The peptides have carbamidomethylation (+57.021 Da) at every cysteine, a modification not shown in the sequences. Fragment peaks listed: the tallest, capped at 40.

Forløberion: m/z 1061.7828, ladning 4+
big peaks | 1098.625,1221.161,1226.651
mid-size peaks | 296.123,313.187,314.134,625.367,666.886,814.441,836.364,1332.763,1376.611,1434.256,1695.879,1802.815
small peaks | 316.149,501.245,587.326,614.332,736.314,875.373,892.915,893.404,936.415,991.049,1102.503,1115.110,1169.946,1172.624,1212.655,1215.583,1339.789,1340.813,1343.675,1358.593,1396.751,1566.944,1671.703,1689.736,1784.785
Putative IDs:
  IDSYQEPFTHSAPESIPDTFEDAVNILKPSTIIGVAGAGR selected as M+1 90%
Elemental formula: C189H292N48O63; Backbone bonds with an ion: 12 of 39; Organism: Homo sapiens
What each peak is:
| m/z | ion |
|---|---|
| 587.326 | y7 |
| 1098.625 | y12 |
| 1339.789 | y14 |
| 1566.944 | y16 |
| 991.049 | y20^2 |
| 1115.110 | y22^2 |
| 1172.624 | y23^2 |
| 1221.161 | y24^2 |
| 814.441 | y24^3 |
| 1434.256 | y28^2 |
| 1169.946 | y34^3 |
| 316.149 | b3 |
| 736.314 | b6 |
| 1376.611 | b12 |
| 1689.736 | b15 |
| 1802.815 | b16 |
| 1212.655 | y24-NH3^2 |
| 1358.593 | b12-H2O |
| 1671.703 | b15-H2O |
| 836.364 | b15-H2O^2 |
| 1784.785 | b16-H2O |
| 892.915 | b16-H2O^2 |
| 893.404 | b16-NH3^2 |
| 296.123 | int PES-H2O |
| 313.187 | int KPS |
| 314.134 | int PES |

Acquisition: In terms of species, the sample is from Homo sapiens. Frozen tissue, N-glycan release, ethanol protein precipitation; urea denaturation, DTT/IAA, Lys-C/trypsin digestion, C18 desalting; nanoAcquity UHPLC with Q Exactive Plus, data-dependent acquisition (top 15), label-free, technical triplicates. Recorded for this sample: material: lung tissue; clinical group: lung adenocarcinoma tumor; method: nanoLC-MS/MS, Q Exactive Plus, data-dependent, label-free. Protein cleavage by trypsin. Fragmentation was done with HCD.